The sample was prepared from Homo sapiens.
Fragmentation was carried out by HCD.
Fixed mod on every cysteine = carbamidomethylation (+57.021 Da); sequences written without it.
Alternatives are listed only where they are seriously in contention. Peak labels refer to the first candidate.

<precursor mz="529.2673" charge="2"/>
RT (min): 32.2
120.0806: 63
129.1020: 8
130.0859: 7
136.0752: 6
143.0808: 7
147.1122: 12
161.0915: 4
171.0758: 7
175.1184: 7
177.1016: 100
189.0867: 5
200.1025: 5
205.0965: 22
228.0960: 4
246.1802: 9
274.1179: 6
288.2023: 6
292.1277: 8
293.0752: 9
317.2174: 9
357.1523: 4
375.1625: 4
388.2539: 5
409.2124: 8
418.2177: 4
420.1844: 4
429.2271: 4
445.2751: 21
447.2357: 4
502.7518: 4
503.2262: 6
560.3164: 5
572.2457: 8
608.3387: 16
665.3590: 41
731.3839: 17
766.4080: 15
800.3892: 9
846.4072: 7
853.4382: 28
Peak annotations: 177.1016 (a2) | 120.0806 (imm(F)) | 665.3590 (y7) | 853.4382 (y9) | 205.0965 (b2) | 445.2751 (y5) | 608.3387 (y6) | 766.4080 (y8) | 147.1122 (y1) | 317.2174 (y3) | 246.1802 (y2) | 129.1020 (y1-H2O) | 292.1277 (b3) | 171.0758 (int(ST-H2O)) | 130.0859 (y1-NH3) | 143.0808 (int(AA)) | 274.1179 (b3-H2O) | 136.0752 (imm(Y)) | 388.2539 (y4) | 200.1025 (int(GAA)) | 189.0867 (int(ST)) | 418.2177 (y9-H2O²⁺) | 375.1625 (b4-H2O) | 161.0915 (int(ST-CO))
Peptide call: GFSTGYGAAVK
ID confidence: 99%
Mods: none
Molecular formula: C48H72N12O15
Error: -3.7 ppm
Intensity explained: 80%
Backbone bonds with an ion: 9 of 10
From protein: All-trans-retinol dehydrogenase [NAD(+)] ADH7 (ADH7, P40394)
Organism: Homo sapiens
Order not shown by the fragments: G1-F2